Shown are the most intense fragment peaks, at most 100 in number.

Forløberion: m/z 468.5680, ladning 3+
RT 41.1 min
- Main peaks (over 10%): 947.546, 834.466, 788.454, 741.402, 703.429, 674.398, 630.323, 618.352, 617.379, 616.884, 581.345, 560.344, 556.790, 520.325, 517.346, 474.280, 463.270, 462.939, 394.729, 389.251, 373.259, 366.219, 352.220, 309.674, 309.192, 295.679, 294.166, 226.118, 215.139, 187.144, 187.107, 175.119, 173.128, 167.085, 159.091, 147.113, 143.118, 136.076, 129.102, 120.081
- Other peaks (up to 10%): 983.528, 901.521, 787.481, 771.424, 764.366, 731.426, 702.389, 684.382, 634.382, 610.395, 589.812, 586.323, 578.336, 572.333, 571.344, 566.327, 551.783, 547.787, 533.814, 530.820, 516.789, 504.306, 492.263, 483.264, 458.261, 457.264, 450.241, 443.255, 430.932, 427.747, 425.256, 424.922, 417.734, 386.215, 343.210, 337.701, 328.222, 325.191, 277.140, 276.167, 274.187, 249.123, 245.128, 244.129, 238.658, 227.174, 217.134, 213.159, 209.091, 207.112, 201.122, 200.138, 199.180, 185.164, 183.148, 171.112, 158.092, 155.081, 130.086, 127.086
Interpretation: GSFEEIYKFQR, probability 90%
Modified residues: none
Monoisotopic mass: 1402.6881 Da
Precursor error: -4.2 ppm
Explained intensity: 13%
Backbone bonds with an ion: 8 of 10
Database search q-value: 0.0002
Taxon: Homo sapiens
Order taken from the database: G1-S2, F9-Q10
Explained peaks:
120.08	F immonium
136.08	Y immonium
158.09	y1-NH3+
175.12	y1+
427.75	y6++
450.24	y3+
483.26	y7-H2O++
492.26	y7++
547.79	y8-H2O++
556.79	y8++
578.34	y4+
630.32	y9++
741.40	y5+
983.53	y7+
Likely interfering peptide: HRPLNLGPFVVR/3 at m/z 468.94, with y2+ 274.19, b2+ 294.17, b4+ 504.31, y4+ 520.33, y5+ 617.38, y6+ 674.40, b6+ 731.43, y7+ 787.48, b7+ 788.45, y8+ 901.52

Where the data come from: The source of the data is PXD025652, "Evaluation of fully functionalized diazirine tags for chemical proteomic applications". The biological source of the sample is Homo sapiens. The proteins had been digested by trypsin. The fragmentation method was HCD, and the measurements were made on Orbitrap Fusion Lumos.